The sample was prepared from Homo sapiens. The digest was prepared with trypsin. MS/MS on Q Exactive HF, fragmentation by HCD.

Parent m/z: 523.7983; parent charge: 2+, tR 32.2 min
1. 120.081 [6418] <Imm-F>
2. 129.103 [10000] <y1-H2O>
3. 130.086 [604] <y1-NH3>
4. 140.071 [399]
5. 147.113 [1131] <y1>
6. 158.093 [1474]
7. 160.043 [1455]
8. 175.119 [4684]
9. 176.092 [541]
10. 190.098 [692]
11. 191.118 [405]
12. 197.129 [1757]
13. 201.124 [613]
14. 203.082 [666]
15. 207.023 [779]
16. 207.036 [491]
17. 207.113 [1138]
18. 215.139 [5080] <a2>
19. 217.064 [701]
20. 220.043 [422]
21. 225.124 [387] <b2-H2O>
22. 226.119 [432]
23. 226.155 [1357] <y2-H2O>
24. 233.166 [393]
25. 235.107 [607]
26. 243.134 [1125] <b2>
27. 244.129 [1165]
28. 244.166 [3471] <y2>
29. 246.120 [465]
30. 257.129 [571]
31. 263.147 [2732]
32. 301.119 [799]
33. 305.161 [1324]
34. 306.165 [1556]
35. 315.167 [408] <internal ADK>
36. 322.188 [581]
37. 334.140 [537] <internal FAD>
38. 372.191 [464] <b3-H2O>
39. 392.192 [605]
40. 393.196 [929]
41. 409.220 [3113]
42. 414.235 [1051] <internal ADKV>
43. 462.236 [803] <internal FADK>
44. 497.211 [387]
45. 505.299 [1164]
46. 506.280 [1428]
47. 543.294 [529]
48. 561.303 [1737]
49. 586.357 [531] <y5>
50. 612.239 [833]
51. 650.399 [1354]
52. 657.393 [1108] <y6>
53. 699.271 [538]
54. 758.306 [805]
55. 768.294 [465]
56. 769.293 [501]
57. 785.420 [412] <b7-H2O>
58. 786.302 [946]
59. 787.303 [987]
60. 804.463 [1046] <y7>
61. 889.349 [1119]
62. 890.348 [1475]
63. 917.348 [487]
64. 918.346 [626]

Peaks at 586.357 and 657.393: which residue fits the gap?
Gap 71.036: alanine (A), residue mass 71.037.

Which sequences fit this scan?
  ELFADKVPK (0.99)

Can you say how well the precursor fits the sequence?
We calculate m/z 523.7977, so the error is +1.2 ppm.